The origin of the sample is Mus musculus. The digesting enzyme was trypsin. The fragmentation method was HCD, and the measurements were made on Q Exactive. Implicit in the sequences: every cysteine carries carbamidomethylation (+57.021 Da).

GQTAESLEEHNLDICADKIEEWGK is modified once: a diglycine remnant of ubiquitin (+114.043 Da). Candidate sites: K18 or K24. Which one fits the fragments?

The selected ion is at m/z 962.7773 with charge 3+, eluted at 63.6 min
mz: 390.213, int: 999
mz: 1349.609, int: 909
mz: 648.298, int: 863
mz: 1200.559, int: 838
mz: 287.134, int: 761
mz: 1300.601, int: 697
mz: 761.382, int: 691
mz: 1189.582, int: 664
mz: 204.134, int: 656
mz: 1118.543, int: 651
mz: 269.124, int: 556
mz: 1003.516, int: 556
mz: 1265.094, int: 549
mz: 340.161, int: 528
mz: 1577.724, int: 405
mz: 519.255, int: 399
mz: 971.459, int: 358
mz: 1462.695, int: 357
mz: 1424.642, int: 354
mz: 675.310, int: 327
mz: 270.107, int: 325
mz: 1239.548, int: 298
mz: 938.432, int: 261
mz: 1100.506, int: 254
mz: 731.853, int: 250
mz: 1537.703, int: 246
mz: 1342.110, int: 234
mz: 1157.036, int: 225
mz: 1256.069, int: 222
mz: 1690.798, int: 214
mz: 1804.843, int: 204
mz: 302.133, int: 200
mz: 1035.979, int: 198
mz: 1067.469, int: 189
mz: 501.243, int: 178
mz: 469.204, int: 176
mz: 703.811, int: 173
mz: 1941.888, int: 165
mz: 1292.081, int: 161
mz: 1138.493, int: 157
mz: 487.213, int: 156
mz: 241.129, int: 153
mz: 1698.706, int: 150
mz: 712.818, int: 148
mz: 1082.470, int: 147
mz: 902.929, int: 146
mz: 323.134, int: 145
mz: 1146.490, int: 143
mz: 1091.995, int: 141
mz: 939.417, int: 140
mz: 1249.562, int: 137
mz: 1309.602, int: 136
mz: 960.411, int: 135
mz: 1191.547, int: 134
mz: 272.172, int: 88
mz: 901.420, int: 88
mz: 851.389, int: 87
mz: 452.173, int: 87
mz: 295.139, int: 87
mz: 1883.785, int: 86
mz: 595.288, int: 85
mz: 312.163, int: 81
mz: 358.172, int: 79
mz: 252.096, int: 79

Ion(s) y3 at 390.213, y5 at 648.298 and y6 at 761.382: match for K18, no match for K24. Assigned site K18: GQTAESLEEHNLDICADK[+114.0429]IEEWGK.

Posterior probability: 0.99
Explained peaks:
m/z 204.134: y2
m/z 269.124: b3-H2O
m/z 270.107: b3-NH3
m/z 287.134: b3
m/z 302.133: int(TAE)
m/z 340.161: b4-H2O
m/z 358.172: b4
m/z 390.213: y3
m/z 469.204: b5-H2O
m/z 487.213: b5
m/z 501.243: y4-H2O
m/z 519.255: y4
m/z 595.288: y9(2+)
m/z 648.298: y5
m/z 675.310: y10(2+)
m/z 703.811: b13-H2O(2+)
m/z 712.818: b13(2+)
m/z 731.853: y11(2+)
m/z 761.382: y6
m/z 902.929: y14(2+)
m/z 971.459: y15(2+)
m/z 1003.516: y7
m/z 1035.979: y16(2+)
m/z 1082.470: b10
m/z 1091.995: y17-NH3(2+)
m/z 1100.506: y17(2+)
m/z 1118.543: y8
m/z 1157.036: y18(2+)
m/z 1189.582: y9
m/z 1191.547: y19-H2O(2+)
m/z 1200.559: y19(2+)
m/z 1256.069: y20-H2O(2+)
m/z 1265.094: y20(2+)
m/z 1292.081: y21-NH3(2+)
m/z 1300.601: y21(2+)
m/z 1309.602: b12
m/z 1342.110: b22(2+)
m/z 1349.609: y10
m/z 1424.642: b13
m/z 1462.695: y11
m/z 1537.703: b14
m/z 1577.724: y12
m/z 1690.798: y13
m/z 1804.843: y14
m/z 1883.785: b17
m/z 1941.888: y15